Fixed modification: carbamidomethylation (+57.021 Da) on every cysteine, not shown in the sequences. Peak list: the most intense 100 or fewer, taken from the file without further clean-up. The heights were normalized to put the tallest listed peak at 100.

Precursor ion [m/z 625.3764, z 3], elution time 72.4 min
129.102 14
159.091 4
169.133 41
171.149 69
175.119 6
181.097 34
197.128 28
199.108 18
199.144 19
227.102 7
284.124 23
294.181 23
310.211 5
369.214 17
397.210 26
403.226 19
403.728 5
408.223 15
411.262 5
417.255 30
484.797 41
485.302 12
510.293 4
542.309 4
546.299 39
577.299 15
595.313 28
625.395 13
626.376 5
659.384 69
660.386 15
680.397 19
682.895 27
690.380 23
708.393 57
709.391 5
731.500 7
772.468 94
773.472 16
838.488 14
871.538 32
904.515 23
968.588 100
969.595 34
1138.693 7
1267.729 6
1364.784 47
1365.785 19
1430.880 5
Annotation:
ion	m/z
y1 +R	175.119
y2 +K(gg)	417.255
y3 +E	546.299
y4 +L	659.384
y5 +L	772.468
y6 +V	871.538
y7 +P	968.588
y7^2	484.797
y9 +GL	1138.693
y10 +E	1267.729
y11 +P	1364.784
y11^2	682.895
y14^2 +PTL	838.488
b2 +VV	199.144
a2	171.149
int(VP-CO)	169.133
int(PT-H2O)	181.097
int(VP)	197.128
int(PT)	199.108
int(PE)	227.102
int(PEG)	284.124
int(LPV)	310.211
int(LPEG)	397.210
int(VPTL)	411.262
int(PTLPEG)	595.313
y7^2 iso1	485.302
y4 iso1	660.386
y5 iso1	773.472
y7 iso1	969.595
y11 iso1	1365.785
Sequences that fit:
1. VVPTLPEGLPVLLEK(gg)R: firm, 99%
Modified residues: a diglycine remnant of ubiquitin on K15
Precursor error: +2.0 ppm
Matched intensity: 77%
Bonds covered: 11 of 15
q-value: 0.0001
Protein's organism: Mus musculus
Measured neutral mass: 1873.107 Da
Order not shown by the fragments: P3-L5, G8-L9

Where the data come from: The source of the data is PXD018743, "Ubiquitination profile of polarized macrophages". The sample was obtained from Mus musculus. The protease here was trypsin. Run on Q Exactive, fragmented with HCD.